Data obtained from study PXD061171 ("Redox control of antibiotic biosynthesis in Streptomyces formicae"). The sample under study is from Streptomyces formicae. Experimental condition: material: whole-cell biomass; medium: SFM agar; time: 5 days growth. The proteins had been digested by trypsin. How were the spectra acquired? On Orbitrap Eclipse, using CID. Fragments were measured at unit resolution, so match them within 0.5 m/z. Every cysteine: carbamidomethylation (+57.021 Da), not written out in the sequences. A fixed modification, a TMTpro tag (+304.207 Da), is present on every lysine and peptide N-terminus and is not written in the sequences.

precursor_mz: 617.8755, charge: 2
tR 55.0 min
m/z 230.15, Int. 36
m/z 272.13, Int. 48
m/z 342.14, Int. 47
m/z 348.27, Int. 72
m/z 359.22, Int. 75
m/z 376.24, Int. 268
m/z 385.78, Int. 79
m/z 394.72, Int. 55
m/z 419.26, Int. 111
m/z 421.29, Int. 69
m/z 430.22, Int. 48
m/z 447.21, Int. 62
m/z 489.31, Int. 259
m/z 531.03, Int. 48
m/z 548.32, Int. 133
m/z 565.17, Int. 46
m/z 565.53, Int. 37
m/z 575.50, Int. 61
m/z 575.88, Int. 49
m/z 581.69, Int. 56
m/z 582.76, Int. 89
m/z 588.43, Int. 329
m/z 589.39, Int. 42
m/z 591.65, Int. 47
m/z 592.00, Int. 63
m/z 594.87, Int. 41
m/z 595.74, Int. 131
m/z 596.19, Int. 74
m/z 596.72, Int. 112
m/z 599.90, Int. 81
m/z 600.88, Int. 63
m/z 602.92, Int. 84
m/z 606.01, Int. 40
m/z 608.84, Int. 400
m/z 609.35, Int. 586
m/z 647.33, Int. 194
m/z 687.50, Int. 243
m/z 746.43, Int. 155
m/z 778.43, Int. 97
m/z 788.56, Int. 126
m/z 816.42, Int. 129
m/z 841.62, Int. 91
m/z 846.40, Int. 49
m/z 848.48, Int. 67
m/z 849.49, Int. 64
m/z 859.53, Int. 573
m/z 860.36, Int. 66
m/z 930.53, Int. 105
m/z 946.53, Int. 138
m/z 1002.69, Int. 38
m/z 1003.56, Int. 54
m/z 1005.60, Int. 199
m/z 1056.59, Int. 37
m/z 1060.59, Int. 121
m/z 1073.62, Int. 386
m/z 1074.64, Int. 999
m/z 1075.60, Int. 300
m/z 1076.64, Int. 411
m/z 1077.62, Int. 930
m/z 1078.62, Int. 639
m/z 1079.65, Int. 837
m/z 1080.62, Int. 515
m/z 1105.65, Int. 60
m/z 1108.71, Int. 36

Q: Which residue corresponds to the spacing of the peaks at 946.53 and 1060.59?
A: The residue mass of asparagine (N) is 114.04, which matches the gap of 114.06.

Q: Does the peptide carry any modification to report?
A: No.

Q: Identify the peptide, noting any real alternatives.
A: ALVVTASNR
Certainty: secure, 99%

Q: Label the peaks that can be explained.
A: 272.13 = y2-NH3, 348.27 = a1, 359.22 = y3-NH3, 376.24 = y3 or b1, 447.21 = y4, 489.31 = b2, 548.32 = y5, 588.43 = b3, 589.39 = b3 M+1, 609.35 = parent-H2O++, 647.33 = y6, 687.50 = b4, 746.43 = y7, 788.56 = b5, 841.62 = b6-H2O, 859.53 = y8, 860.36 = y8 M+1, 946.53 = b7, 1060.59 = b8

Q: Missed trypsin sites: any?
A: No missed cleavages.